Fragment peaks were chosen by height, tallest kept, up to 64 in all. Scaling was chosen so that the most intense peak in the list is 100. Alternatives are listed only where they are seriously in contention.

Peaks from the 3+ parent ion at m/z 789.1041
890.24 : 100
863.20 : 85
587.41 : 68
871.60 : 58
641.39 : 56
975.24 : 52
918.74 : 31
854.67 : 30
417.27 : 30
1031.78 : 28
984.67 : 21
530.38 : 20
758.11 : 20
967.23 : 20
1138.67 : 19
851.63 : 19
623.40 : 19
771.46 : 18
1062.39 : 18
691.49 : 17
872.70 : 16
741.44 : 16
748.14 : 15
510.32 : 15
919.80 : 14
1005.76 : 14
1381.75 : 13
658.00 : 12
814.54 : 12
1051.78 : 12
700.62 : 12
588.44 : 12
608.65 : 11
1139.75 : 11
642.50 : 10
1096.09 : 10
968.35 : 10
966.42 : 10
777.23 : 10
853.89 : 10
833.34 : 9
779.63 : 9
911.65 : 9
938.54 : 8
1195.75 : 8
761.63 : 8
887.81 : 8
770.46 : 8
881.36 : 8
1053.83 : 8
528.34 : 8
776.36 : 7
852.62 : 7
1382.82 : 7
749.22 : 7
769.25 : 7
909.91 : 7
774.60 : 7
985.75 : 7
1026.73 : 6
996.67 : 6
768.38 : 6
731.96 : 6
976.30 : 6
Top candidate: EILGDIPISLSNEIGNIGILER
Confidence in the match: very strong
Alternative assignments: n/a
Modifications: none
Elemental formula: C104H177N27O35
Bond coverage: 17 of 21
Measured neutral mass: 2364.290 Da
Order not shown by the fragments: E1-I2, G4-D5, P7-I8, N12-E13
Assigned peaks: [(417.27, "y_3+"), (510.32, "b_5-H2O+"), (528.34, "b_5+"), (530.38, "y_4+"), (587.41, "y_5+"), (588.44, "y_5+ iso1"), (623.40, "b_6-H2O+"), (641.39, "b_6+"), (642.50, "b_6+ iso1"), (658.00, "y_12++"), (691.49, "b_13++"), (700.62, "y_6+"), (748.14, "b_14++"), (758.11, "y_14++"), (776.36, "b_15++"), (814.54, "y_7+"), (851.63, "b_8+"), (852.62, "b_8+ iso1"), (863.20, "y_16++"), (871.60, "y_8+"), (872.70, "y_8+ iso1"), (890.24, "b_17++"), (918.74, "b_18++"), (938.54, "b_9+"), (975.24, "b_19++"), (984.67, "y_9+"), (985.75, "y_9+ iso1"), (996.67, "y_19-H2O++"), (1005.76, "y_19++"), (1031.78, "b_20++"), (1051.78, "b_10+"), (1062.39, "y_20++"), (1096.09, "b_21++"), (1138.67, "b_11+"), (1139.75, "b_11+ iso1"), (1381.75, "b_13+"), (1382.82, "b_13+ iso1")]

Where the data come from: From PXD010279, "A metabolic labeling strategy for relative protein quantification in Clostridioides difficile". Sampled organism(s): Clostridioides difficile 630. Sample conditions: strain: 630Δerm; material: cells; extract: cytosolic protein fraction; medium: brain heart infusion (BHI) complex medium; time: late exponential phase; internal standard: 15N-labelled cells grown on 15N-CDCM. Enzymatic digestion was performed using trypsin. Instrument: LTQ Orbitrap Velos (fragmentation by CID). Fragment tolerance: 0.5 m/z.